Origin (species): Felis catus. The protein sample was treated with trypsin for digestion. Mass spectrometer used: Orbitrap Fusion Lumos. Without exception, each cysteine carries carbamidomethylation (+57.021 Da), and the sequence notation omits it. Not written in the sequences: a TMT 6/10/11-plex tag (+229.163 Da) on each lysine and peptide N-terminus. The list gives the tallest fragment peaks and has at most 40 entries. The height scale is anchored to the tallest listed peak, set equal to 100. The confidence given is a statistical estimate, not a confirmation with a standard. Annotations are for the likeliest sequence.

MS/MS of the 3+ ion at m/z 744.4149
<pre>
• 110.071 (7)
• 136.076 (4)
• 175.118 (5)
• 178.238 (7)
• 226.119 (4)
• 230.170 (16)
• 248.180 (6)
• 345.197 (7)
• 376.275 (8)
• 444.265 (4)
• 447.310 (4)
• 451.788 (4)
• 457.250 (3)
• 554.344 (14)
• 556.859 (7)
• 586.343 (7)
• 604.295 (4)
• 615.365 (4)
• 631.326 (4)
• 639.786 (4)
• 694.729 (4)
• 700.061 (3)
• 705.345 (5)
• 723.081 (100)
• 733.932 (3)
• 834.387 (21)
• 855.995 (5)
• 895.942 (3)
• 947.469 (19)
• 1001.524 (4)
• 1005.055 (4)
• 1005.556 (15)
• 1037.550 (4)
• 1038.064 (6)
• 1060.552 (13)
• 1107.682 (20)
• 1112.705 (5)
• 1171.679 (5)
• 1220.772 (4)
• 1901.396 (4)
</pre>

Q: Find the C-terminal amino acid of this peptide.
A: It is arginine (R).

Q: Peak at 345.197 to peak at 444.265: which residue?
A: The match is valine (V): gap 99.068, residue mass 99.068.

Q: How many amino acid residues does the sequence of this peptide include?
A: 15 amino acid residues.

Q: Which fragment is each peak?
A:
| m/z | ion |
|---|---|
| 175.118 | y1 |
| 457.250 | y4 |
| 1171.679 | y8 |
| 586.343 | y8(2+) |
| 345.197 | b1 |
| 444.265 | b2 |
| 604.295 | b3 |
| 705.345 | b4 |
| 834.387 | b5 |
| 947.469 | b6 |
| 1060.552 | b7 |
| 1107.682 | y8-CH4SO |
| 554.344 | y8-CH4SO(2+) |
| 1220.772 | y9-CH4SO |
| 723.081 | precursor-CH4SO(3+) |
| 230.170 | tag ion |

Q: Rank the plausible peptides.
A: DVCTELLPLM[Oxidation]KPQGR
Posterior probability: 99%